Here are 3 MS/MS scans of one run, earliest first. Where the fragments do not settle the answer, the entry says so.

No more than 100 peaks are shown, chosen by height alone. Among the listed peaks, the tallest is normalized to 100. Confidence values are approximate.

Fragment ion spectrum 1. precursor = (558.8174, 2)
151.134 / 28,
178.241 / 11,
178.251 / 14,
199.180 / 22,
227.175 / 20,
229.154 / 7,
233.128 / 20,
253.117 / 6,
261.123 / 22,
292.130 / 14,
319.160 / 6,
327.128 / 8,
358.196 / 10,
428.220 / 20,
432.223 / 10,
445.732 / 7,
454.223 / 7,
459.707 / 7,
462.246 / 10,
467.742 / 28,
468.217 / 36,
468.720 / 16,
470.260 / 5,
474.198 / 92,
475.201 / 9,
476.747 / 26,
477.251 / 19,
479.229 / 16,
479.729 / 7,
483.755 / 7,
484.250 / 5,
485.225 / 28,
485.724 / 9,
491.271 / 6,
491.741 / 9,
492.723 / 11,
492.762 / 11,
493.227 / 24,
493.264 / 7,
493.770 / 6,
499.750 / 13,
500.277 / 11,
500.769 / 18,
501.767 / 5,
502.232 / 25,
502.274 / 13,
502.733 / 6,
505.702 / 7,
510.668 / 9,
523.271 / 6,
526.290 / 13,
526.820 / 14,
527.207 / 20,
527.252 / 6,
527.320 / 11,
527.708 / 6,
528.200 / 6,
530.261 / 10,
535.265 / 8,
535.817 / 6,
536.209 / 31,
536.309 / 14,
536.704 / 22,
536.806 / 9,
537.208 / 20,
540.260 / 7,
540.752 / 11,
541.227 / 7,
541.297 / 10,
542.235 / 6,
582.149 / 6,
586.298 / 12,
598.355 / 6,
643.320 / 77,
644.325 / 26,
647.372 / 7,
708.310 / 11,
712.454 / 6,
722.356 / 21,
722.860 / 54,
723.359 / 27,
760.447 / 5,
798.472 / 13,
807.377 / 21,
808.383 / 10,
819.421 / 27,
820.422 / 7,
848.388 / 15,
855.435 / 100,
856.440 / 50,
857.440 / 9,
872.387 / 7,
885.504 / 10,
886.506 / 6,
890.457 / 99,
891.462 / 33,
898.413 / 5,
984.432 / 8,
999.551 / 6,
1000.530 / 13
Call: LLAGDKSLSNV, probability 0.99
Peak identities:
199.180 → a2
227.175 → b2
319.160 → y3
445.732 → y9++
470.260 → b5
491.271 → b10-H2O++
500.277 → b10++
502.274 → y10++
598.355 → b6
647.372 → y6
798.472 → b8
819.421 → y8
820.422 → y8 iso1
885.504 → b9
886.506 → b9 iso1
890.457 → y9
891.462 → y9 iso1
999.551 → b10

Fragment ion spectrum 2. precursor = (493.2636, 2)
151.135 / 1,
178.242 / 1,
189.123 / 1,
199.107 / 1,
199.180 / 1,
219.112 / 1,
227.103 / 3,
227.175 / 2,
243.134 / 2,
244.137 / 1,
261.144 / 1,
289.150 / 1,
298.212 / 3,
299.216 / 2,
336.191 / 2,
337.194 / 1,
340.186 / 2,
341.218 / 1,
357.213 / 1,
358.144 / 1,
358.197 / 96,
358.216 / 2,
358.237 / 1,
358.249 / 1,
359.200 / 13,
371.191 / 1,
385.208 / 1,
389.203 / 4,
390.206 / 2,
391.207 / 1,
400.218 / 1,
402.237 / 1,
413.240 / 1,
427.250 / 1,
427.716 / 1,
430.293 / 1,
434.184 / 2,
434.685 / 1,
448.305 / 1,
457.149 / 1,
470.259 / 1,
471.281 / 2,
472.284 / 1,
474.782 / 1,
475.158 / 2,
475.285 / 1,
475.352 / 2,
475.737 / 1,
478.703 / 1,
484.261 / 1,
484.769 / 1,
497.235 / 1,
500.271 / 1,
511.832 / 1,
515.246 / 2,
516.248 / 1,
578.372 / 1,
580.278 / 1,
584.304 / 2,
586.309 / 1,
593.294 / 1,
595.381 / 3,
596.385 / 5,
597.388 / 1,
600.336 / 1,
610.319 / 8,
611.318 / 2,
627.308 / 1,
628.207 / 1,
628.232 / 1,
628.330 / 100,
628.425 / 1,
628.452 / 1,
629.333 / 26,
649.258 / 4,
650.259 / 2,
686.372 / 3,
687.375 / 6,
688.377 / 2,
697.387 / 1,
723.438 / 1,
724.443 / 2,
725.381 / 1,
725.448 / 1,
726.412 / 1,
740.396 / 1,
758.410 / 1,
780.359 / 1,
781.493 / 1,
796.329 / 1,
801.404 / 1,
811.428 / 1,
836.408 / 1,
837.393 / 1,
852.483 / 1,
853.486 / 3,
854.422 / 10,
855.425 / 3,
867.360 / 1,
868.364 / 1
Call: TEGINLPEL, probability 0.55; else ALSQDIPEI, probability 0.25; else IQGSELPEL, probability 0.10
Peak identities, assuming the first:
199.107 → int. PE-CO
227.103 → int. PE
243.134 → y2-H2O
244.137 → y2-H2O iso1
261.144 → y2
340.186 → y3-H2O
341.218 → int. INL
358.197 → y3
471.281 → y4
472.284 → y4 iso1
484.261 → p-H2O++
497.235 → b5-H2O
515.246 → b5
516.248 → b5 iso1
600.336 → a6
610.319 → b6-H2O
611.318 → b6-H2O iso1
628.330 → b6
629.333 → b6 iso1
697.387 → a7
725.381 → b7
836.408 → b8-H2O
837.393 → b8-NH3
854.422 → b8
855.425 → b8 iso1
Another precursor seems to contribute: SQNDGFFAV (2+), giving y2 189.123, y3 336.191, b6 649.258, b7 796.329, b8 867.360

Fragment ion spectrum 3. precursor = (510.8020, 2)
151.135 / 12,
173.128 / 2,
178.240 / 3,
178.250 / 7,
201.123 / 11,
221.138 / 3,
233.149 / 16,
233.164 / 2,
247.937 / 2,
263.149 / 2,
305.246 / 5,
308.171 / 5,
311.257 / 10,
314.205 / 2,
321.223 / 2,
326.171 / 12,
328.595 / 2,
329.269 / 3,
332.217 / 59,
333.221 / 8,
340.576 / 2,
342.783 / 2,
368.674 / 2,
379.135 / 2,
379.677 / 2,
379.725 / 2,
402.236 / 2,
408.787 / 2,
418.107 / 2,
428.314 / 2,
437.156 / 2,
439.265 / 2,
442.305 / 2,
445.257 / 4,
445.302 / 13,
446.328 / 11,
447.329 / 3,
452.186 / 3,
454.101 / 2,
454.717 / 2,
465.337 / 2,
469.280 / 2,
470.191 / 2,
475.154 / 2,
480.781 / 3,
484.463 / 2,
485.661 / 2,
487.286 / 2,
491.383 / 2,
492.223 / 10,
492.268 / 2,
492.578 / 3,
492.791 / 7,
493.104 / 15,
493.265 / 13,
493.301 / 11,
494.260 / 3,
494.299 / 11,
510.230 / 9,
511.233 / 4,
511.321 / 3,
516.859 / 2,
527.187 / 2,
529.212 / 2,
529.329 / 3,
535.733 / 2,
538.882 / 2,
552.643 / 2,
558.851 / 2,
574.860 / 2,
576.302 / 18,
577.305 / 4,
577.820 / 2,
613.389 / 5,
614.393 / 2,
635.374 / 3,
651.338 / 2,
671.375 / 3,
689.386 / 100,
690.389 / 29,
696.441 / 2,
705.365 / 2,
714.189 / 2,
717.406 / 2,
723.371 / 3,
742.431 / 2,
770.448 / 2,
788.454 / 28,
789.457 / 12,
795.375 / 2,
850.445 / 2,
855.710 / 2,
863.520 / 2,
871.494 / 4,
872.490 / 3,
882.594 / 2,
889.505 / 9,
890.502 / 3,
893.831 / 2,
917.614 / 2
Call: IFDSIIVTL, probability 0.50; else IFDSLIVTL, probability 0.50
Peak identities, assuming the first:
173.128 → int. SI-CO
201.123 → int. SI
233.149 → y2
233.164 → a2
314.205 → y3-H2O
332.217 → y3
333.221 → y3 iso1
445.302 → y4
576.302 → b5
577.305 → b5 iso1
671.375 → b6-H2O
689.386 → b6
690.389 → b6 iso1
742.431 → y7-H2O
770.448 → b7-H2O
788.454 → b7
789.457 → b7 iso1
871.494 → b8-H2O
889.505 → b8
890.502 → b8 iso1

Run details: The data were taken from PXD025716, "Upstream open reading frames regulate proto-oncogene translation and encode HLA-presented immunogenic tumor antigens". Organism of origin: Homo sapiens. The sample: material: CD34-enriched hematopoietic progenitor cells from mobilized blood; clinical group: benign (no hematological malignancy); extract: HLA class I peptides (W6/32 immunoaffinity); method: nano-LC-MS/MS, Orbitrap Fusion Lumos, CID, positive. The experiment did not involve protease digestion of the sample. Fragmentation: CID.